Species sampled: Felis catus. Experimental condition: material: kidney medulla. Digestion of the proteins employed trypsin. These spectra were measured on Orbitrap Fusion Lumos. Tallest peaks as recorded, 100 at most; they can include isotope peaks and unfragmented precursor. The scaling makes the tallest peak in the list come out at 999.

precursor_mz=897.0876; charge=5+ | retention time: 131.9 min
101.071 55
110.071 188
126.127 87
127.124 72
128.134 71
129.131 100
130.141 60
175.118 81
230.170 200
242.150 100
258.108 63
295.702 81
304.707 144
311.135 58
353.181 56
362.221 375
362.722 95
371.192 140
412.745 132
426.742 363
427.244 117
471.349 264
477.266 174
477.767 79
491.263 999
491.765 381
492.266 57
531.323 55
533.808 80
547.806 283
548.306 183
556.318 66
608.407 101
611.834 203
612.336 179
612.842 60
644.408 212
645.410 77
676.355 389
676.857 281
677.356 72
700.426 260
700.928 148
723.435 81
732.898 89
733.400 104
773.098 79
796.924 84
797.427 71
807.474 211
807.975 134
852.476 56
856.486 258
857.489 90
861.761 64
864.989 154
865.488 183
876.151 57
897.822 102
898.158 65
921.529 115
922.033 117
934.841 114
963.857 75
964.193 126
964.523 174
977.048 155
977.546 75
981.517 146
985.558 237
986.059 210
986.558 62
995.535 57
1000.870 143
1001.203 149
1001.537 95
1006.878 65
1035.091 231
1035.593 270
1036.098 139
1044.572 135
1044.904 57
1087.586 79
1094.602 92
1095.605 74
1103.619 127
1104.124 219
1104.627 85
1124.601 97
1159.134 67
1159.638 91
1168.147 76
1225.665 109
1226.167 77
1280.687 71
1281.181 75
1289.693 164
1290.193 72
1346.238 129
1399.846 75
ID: K(tmt)LHDEEIQELQAQIQDQHVQIDVDVSK(tmt)PDLTAALR - firm
Mods: a TMT 6/10/11-plex tag on K1 and a TMT 6/10/11-plex tag on K27
Chemical formula: C189[13C]8H324N52[15N]2O64
Mass error: +1.1 ppm
Bonds covered: 21 of 34
Protein match: Vimentin (VIM, A0ABI7YXG4)
Organism: Felis catus
Order not shown by the fragments: K1-L2, A12-Q17, V23-D24, V25-K27, P28-D29, T31-L34
Interpreted peaks: imm. Q (101.071) | imm. H (110.071) | tag reporter (126.127) | tag reporter (127.124) | tag reporter (128.134) | tag reporter (129.131) | tag reporter (130.141) | y1 (175.118) | whole tag (230.170) | IQ internal (242.150) | QE internal (258.108) | b3-H2O^2 (295.702) | b3^2 (304.707) | EIQ-H2O internal (353.181) | b4^2 (362.221) | b4^2 iso1 (362.722) | EIQ internal (371.192) | b5^2 (426.742) | b5^2 iso1 (427.244) | b2 (471.349) | b6^2 (491.263) | b6^2 iso1 (491.765) | b6^2 iso2 (492.266) | y5 (531.323) | b7^2 (547.806) | b7^2 iso1 (548.306) | b3 (608.407) | b8^2 (611.834) | b8^2 iso1 (612.336) | b8^2 iso2 (612.842) | y6 (644.408) | y6 iso1 (645.410) | b9^2 (676.355) | b9^2 iso1 (676.857) | b9^2 iso2 (677.356) | y11^2 (700.426) | y11^2 iso1 (700.928) | b4 (723.435) | b10^2 (732.898) | b10^2 iso1 (733.400) | b11^2 (796.924) | b11^2 iso1 (797.427) | y13^2 (807.474) | y13^2 iso1 (807.975) | b5 (852.476) | y8 (856.486) | y8 iso1 (857.489) | y14^2 (864.989) | y14^2 iso1 (865.488) | y15^2 (921.529) | y15^2 iso1 (922.033) | y24^3 (963.857) | y24^3 iso1 (964.193) | y24^3 iso2 (964.523) | y16-NH3^2 (977.048) | y16-NH3^2 iso1 (977.546) | b6 (981.517) | y16^2 (985.558) | y16^2 iso1 (986.059) | y16^2 iso2 (986.558) | y17^2 (1035.091) | y17^2 iso1 (1035.593) | y17^2 iso2 (1036.098) | b7 (1094.602) | b7 iso1 (1095.605) | y18^2 (1103.619) | y18^2 iso1 (1104.124) | y18^2 iso2 (1104.627) | y19-NH3^2 (1159.134) | y19-NH3^2 iso1 (1159.638) | y21-NH3^2 (1280.687) | y21-NH3^2 iso1 (1281.181) | y11 (1399.846)